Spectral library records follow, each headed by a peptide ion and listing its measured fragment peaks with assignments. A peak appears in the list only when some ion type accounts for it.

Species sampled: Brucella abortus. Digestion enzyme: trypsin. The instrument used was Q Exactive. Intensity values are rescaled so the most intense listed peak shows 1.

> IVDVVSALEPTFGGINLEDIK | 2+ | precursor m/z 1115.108
1303.693=1.000 [y12],
328.188=0.330 [b3],
427.255=0.304 [b4],
1704.877=0.217 [y16 iso1],
1545.804=0.201 [y14],
1703.869=0.180 [y16],
1432.721=0.174 [y13],
1414.718=0.161 [y13-H2O],
213.161=0.147 [b2],
1286.657=0.138 [y12-NH3],
314.170=0.134 [VDV internal],
958.537=0.102 [y9],
684.388=0.082 [b7],
185.165=0.078 [a2],
731.396=0.076 [y6],
666.383=0.076 [b7-H2O],
526.321=0.065 [b5],
1802.923=0.064 [y17],
901.489=0.064 [y8],
413.236=0.061 [VDVV internal],
401.204=0.042 [DVVS internal]
Confidence: confident, 99%

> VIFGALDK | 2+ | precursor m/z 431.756
185.164=1.000 [a2],
650.352=0.889 [y6],
276.135=0.349 [FGA internal],
262.141=0.291 [y2],
503.282=0.260 [y5],
120.081=0.176 [Imm-F],
205.098=0.162 [FG internal],
213.160=0.154 [b2],
375.224=0.153 [y3],
147.113=0.130 [y1],
763.431=0.116 [y7],
129.103=0.112 [y1-H2O],
446.260=0.077 [y4],
389.219=0.063 [IFGA internal],
201.124=0.057 [LD-CO internal],
357.178=0.053 [GALD internal],
130.086=0.048 [y1-NH3],
244.129=0.031 [y2-H2O],
229.118=0.029 [LD internal],
242.150=0.022 [GAL internal],
300.156=0.020 [ALD internal],
632.342=0.017 [y6-H2O],
318.180=0.016 [IFG internal],
177.102=0.016 [FG-CO internal],
325.680=0.016 [y6^2+]
Confidence: confident, 99%

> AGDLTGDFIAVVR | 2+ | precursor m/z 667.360
977.544=1.000 [y9],
876.497=0.914 [y8],
244.093=0.717 [b3],
444.288=0.402 [y4],
704.446=0.385 [y6],
819.476=0.205 [y7],
175.120=0.172 [y1],
557.377=0.140 [y5],
201.124=0.116 [DL-CO internal],
274.187=0.106 [y2],
373.257=0.046 [y3],
215.140=0.044 [LT internal],
959.522=0.043 [y9-H2O],
197.128=0.038 [LT-H2O internal],
440.212=0.036 [b5-H2O],
458.228=0.036 [b5],
1090.621=0.029 [y10],
229.120=0.028 [DL internal],
536.814=0.027 [y10-H2O^2+],
120.081=0.024 [Imm-F],
257.163=0.024 [y2-NH3]
Confidence: confident, 99%

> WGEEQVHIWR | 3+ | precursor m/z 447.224
159.089=1.000 [Imm-W],
611.343=0.964 [y4],
474.284=0.538 [y3],
710.411=0.357 [y5],
175.120=0.280 [y1],
306.175=0.248 [y4^2+],
187.072=0.216 [GE internal],
577.294=0.201 [y9^2+],
838.477=0.195 [y6],
967.512=0.133 [y7],
258.109=0.123 [EQ internal],
240.098=0.113 [EQ-H2O internal],
441.549=0.102 [p-NH3^3+],
251.152=0.090 [HI internal],
613.235=0.065 [b5-NH3],
539.775=0.055 [y8-H2O^2+],
484.263=0.055 [y7^2+],
594.311=0.044 [y4-NH3],
355.711=0.044 [y5^2+],
548.780=0.043 [y8^2+],
502.196=0.041 [b4],
316.116=0.038 [GEE internal],
344.173=0.037 [y2-NH3],
821.444=0.036 [y6-NH3],
444.174=0.034 [GEEQ internal],
158.093=0.027 [y1-NH3]
Confidence: confident, 99%